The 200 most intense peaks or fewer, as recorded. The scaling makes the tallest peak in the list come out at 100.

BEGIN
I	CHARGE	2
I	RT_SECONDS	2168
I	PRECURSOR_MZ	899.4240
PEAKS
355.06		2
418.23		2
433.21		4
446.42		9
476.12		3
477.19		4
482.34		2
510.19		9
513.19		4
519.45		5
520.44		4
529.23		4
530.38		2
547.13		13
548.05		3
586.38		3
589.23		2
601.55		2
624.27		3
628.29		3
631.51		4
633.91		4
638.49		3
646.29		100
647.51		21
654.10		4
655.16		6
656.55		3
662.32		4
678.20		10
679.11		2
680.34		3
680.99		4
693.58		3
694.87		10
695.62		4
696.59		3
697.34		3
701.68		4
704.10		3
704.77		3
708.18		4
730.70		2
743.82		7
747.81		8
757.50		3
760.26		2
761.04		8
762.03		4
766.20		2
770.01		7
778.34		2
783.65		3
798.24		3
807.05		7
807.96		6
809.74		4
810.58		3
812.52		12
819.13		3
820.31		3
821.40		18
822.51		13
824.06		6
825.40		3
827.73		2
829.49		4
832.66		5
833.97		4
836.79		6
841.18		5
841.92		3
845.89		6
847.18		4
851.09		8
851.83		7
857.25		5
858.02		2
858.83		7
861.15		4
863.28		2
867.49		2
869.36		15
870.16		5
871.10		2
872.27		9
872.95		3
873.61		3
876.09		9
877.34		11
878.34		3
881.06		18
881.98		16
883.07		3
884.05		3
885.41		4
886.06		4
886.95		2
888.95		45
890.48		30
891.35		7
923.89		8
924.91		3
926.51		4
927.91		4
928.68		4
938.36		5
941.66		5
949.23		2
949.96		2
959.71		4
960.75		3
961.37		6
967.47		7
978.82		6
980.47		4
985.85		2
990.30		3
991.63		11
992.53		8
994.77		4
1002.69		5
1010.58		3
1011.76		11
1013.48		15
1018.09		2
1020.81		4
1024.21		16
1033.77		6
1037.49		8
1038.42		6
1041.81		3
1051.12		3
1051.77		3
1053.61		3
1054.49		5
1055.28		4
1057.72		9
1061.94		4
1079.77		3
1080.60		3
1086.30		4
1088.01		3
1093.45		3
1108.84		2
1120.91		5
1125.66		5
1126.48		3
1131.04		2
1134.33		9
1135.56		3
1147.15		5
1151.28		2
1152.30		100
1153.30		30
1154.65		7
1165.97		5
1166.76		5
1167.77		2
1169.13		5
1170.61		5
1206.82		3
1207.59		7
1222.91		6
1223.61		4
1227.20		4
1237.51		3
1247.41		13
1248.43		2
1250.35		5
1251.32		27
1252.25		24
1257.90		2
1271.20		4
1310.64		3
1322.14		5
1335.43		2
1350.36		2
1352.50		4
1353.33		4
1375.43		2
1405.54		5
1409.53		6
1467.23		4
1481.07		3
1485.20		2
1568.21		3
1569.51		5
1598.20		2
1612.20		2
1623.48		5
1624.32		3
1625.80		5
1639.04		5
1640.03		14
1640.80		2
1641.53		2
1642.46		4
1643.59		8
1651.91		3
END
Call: (tmt)-SETMETEDVPTSSR [very strong, 99%]
PTMs: a TMT 6/10/11-plex tag on the N-terminus
Formula: C69[13C]4H121N18[15N]O31S
Calculated mass: 1796.8301 Da
Matched intensity: 25%
Bond coverage: 4 of 13
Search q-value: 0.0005
Source protein: Transferrin receptor protein 1 (Tfrc, Q62351)
Taxon: Mus musculus
Precursor neutral mass: 1796.833 Da
Ion assignments: 547.13 y5 or b3, 646.29 y6, 678.20 b4, 679.11 b4 13C, 872.27 y8-H2O, 991.63 y9, 992.53 y9 13C, 1134.33 b8-H2O, 1152.30 b8, 1153.30 b8 13C, 1251.32 y11 or b9, 1352.50 y12

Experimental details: Species listed for the study: Homo sapiens and Mus musculus. Recorded for this sample: material: hippocampus; tmt channels: Ubqln2 knockout and wild type littermates mixed; method: TMT10-plex SPS-MS3, Orbitrap Fusion; fraction: 4. Proteins were proteolysed with trypsin. Ion dissociation was performed by CID. Fragment tolerance: 0.5 m/z.